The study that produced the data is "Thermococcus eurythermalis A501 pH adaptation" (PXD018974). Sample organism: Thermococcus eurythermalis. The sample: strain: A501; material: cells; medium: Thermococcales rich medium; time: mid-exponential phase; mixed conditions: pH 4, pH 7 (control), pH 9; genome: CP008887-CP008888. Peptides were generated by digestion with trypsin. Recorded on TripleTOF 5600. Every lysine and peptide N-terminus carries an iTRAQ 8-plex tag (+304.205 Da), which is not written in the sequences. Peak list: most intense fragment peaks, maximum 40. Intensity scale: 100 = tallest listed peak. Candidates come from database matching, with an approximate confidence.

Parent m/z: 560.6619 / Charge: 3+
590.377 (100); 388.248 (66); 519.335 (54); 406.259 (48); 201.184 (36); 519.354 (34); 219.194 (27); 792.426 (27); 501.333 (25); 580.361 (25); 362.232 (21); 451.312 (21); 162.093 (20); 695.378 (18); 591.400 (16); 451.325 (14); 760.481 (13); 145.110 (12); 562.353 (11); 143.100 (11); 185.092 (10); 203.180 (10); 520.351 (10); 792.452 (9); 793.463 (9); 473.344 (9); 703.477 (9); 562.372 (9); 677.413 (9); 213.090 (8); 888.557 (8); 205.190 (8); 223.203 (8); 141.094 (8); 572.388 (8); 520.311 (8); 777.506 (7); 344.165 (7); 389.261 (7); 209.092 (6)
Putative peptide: TIALGQPDEK
Probability: 0.99
Modified residues: only the fixed ones | Calculated monoisotopic mass: 1678.9715 Da | Mass error: -4.5 ppm | Bonds covered: 9 of 9 | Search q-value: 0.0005 | Neutral mass: 1678.964 Da | Order not fixed by the main ion series: none
Fragment assignments:
451.312	y1
580.361	y2
695.378	y3
792.452	y4
406.259	b1
519.335	b2
590.377	b3
703.477	b4
760.481	b5
888.557	b6
562.353	y2-H2O
501.333	b2-H2O
572.388	b3-H2O
562.372	a3
185.092	int PD-CO
213.090	int PD
793.463	y4 13C